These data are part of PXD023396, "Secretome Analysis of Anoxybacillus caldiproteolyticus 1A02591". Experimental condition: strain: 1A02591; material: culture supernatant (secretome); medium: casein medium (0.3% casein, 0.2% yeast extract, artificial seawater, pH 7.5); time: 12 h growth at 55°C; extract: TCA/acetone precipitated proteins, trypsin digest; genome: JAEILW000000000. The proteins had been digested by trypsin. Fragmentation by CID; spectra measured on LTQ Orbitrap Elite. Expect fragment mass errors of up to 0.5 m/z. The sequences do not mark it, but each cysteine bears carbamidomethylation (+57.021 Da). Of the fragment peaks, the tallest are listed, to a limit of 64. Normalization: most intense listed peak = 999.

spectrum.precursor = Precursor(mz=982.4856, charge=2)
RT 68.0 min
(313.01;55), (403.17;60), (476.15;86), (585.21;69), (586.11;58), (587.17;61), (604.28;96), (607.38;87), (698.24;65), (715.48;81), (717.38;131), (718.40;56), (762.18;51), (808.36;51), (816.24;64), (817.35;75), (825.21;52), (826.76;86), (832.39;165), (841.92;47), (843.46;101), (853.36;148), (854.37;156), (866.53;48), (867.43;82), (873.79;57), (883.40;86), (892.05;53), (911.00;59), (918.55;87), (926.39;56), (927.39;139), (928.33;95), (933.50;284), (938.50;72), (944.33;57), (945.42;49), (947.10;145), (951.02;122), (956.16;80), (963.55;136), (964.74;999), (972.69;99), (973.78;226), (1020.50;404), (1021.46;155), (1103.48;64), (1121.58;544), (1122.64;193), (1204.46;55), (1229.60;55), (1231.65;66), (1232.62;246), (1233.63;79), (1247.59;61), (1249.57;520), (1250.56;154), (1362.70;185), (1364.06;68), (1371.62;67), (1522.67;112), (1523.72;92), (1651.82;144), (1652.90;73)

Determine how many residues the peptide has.
Length: 17 residues.

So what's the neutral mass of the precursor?
First m/z − 1.00728, then × 2: 1962.957 Da.

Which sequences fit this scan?
* QAIECIQTSTDLQETVK - 99%

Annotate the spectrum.
y4 = 476.15, b5-NH3 = 585.21, y5 = 604.28, b6-NH3 = 698.24, b6 = 715.48, y6 = 717.38, y6 isotope = 718.40, y14-H2O²⁺ = 817.35, y7 = 832.39, b7 = 843.46, y15²⁺ = 883.40, y16²⁺ = 918.55, b8-H2O = 926.39, b8-NH3 = 927.39, b8-NH3 isotope = 928.33, y8 = 933.50, b8 = 944.33, prec-H2O²⁺ = 973.78, y9 = 1020.50, y9 isotope = 1021.46, y10-H2O = 1103.48, y10 = 1121.58, y10 isotope = 1122.64, b11-H2O = 1229.60, y11-H2O = 1231.65, y11-NH3 = 1232.62, y11-NH3 isotope = 1233.63, b11 = 1247.59, y11 = 1249.57, y11 isotope = 1250.56, y12 = 1362.70, y13 = 1522.67, y13 isotope = 1523.72, y14 = 1651.82, y14 isotope = 1652.90